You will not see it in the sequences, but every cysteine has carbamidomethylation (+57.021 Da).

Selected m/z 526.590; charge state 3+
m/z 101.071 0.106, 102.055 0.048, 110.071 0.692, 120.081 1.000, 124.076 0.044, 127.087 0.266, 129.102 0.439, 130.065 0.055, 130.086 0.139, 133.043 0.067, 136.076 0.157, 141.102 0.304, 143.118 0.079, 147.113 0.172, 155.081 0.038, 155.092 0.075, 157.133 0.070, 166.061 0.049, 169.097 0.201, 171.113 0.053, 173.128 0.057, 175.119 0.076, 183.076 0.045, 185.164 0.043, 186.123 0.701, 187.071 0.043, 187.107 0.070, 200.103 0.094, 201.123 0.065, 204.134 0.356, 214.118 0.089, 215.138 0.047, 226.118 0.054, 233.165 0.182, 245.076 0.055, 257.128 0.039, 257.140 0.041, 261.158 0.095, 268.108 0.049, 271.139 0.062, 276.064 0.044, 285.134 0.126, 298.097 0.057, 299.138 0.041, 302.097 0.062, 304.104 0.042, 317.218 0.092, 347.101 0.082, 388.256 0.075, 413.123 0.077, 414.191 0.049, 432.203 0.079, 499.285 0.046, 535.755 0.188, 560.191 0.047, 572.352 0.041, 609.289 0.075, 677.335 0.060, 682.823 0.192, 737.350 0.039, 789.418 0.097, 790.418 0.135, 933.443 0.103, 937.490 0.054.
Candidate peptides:
1. NVFFHCDAAQAIGK	99%
Modified residues: only the fixed ones; Formula: C70H104N20O20S; Share of listed intensity explained: 67%; Cleavages seen: 8 of 13; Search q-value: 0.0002; Order not fixed by the main ion series: N1-V2, C6-Q10
Matched peaks:
120.081  immonium F
186.123  a2
110.071  immonium H
129.102  y1-H2O
204.134  y2
682.823  y12^2
535.755  y10^2
147.113  y1
130.086  y1-NH3
285.134  internal FH
101.071  immonium Q
933.443  y9
200.103  internal AQ
317.218  y3
214.118  b2
347.101  internal CDA
432.203  internal FFH
143.118  internal IG-CO
413.123  internal HCD
388.256  y4
609.289  y11^2
187.107  y2-NH3
133.043  immonium C(cam)
271.139  internal AAQ
298.097  internal HC
171.113  internal IG
560.191  internal FHCD
499.285  y5-NH3
276.064  internal CD
187.071  internal DA
257.140  internal FH-CO

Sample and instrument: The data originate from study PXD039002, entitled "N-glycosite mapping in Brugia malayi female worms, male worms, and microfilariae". The specimen is from Brugia malayi. Conditions of this sample: material: microfilariae; time: microfilariae; treatment: PNGase F deglycosylation in 18O water; extract: total tryptic peptides (no enrichment). The digesting enzyme was trypsin. Run on Q Exactive, fragmented with HCD.